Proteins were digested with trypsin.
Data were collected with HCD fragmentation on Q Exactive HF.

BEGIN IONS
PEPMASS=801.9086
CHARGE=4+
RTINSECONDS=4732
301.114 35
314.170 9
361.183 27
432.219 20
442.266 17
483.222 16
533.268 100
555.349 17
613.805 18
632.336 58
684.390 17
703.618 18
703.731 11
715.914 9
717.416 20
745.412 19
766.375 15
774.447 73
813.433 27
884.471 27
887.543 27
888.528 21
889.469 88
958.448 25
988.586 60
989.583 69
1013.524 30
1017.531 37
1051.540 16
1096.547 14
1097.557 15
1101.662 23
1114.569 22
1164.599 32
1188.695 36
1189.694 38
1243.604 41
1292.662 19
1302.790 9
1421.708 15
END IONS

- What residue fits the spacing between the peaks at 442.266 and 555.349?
  The difference is 113.083, which corresponds to leucine or isoleucine (L/I), residue mass 113.084.

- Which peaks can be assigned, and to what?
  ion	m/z
y5	533.268
y9	889.469
y6	632.336
b11	1243.604
y10	1017.531
y11	1164.599
b9	1013.524
y3	361.183
b7	813.433
b8	884.471
b10	1114.569
y4	432.219
y12	1292.662
y7	745.412
b6	684.390
b5	555.349
b4	442.266
y13	1421.708
y14-H2O 2+	766.375
y20 2+	1096.547
int. AEI	314.170

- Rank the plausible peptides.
  KAEIIEEAETEVAEIQEQFQSGLVTAGER, firm

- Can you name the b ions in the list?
  b4, b5, b6, b7, b8, b9, b10 and b11.